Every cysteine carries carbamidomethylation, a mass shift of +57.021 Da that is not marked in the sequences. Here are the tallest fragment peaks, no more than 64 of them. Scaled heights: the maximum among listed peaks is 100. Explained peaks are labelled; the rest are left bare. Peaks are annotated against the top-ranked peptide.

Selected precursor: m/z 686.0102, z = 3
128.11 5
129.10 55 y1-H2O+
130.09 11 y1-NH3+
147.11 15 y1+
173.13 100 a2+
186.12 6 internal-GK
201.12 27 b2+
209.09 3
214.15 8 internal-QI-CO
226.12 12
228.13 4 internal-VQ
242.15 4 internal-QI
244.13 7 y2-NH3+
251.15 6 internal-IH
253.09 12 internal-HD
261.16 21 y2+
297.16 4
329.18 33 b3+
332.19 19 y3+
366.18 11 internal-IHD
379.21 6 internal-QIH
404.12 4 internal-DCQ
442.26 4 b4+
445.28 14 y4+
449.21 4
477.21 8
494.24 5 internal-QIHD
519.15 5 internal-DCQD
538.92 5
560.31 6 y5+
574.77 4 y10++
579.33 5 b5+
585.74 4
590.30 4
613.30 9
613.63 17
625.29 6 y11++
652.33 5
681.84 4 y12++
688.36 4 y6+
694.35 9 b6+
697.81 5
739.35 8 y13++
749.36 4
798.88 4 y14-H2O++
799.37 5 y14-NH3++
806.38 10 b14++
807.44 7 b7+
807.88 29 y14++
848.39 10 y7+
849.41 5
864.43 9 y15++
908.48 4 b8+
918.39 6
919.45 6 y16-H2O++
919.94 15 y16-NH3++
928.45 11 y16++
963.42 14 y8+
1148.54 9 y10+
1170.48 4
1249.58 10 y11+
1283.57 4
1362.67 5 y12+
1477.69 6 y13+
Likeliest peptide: TVQIHDITGKDCQDIANK [99%]
PTMs: only the fixed ones
Molecular formula: C85H142N26O31S
Calculated monoisotopic mass: 2055.0055 Da
Bonds covered: 15 of 17
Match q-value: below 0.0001
Source protein: Fibrinogen gamma chain (FGG, P02679)
Protein positions: 168-185
Species: Homo sapiens
Neutral mass: 2055.009 Da
Peptide ends: one end was not made by the enzyme
Stretches of unproven order: T1-V2, G9-K10

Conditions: The sample under study is from Homo sapiens. Recorded for this sample: material: L-PRF conditioned medium; extract: conditioned medium, 3 kDa ultrafiltration. Proteolysis: trypsin. Peptides were fragmented with HCD and the spectra were recorded on LTQ Orbitrap Elite.